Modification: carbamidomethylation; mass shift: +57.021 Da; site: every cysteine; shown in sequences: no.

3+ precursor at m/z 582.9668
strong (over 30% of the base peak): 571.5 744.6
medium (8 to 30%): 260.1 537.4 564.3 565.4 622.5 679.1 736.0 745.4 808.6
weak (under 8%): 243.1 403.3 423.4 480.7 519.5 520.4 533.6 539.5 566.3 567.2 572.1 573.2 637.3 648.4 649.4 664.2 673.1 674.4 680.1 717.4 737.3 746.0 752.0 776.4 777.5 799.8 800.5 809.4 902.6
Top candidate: MQMLK(+42.01)LDKENAIDR, 45% / MQMLK(+42.01)LDKENALDR, 45%
Mass alone cannot separate the I and L versions.
Precursor neutral mass: 1745.879 Da
Annotation for the first candidate: 403.3 -> y(3), 717.4 -> y(6), 423.4 -> y(7) 2+, 537.4 -> y(9) 2+, 622.5 -> y(10) 2+, 679.1 -> y(11) 2+, 744.6 -> y(12) 2+, 808.6 -> y(13) 2+, 260.1 -> b(2), 674.4 -> b(5), 902.6 -> b(7), 637.3 -> b(10) 2+, 673.1 -> b(11) 2+, 243.1 -> b(2)-NH3, 571.5 -> b(9)-H2O 2+

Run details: Sample from Homo sapiens. Recorded for this sample: material: carotid atherosclerotic plaque tissue; clinical group: carotid atherosclerosis; method: SDS-PAGE in-gel tryptic digest, label-free LC-MS/MS; fraction: gel band 14. The peptides result from digestion with trypsin. Fragmentation method: CID. Expect fragment mass errors of up to 0.5 m/z.